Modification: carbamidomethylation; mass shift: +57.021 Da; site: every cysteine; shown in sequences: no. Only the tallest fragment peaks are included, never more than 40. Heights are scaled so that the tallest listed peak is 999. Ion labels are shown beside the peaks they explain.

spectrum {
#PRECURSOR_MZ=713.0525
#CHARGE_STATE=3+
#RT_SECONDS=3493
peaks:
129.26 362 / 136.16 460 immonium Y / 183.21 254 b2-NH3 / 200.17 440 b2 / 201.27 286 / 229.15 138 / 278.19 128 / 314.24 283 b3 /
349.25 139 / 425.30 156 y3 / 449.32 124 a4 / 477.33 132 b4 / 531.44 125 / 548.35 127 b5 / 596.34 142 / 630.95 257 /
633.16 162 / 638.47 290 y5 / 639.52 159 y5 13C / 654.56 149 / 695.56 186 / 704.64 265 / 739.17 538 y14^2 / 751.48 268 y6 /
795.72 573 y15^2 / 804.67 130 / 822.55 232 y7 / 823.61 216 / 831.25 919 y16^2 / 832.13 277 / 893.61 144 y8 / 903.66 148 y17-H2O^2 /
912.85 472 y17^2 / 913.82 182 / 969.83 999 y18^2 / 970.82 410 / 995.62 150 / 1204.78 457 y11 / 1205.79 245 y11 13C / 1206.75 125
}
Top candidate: AQNYAIGSKPLTAALNVYSR, almost certain, 99%
Modifications: none
Molecular formula: C95H153N27O29
Monoisotopic mass: 2136.1328 Da
Error: +1.4 ppm
Intensity explained: 66%
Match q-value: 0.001
Observed mass: 2136.136 Da
Residues whose order the peaks leave open: A1-Q2, G7-K9, P10-T12, N16-V17, Y18-R20

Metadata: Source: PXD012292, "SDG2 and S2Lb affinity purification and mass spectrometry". Material from Arabidopsis thaliana was analysed. Recorded for this sample: material: seedlings; time: 10 days old. Protein cleavage by trypsin. The instrument used was Orbitrap Fusion. Fragment m/z values are accurate only to about 0.5.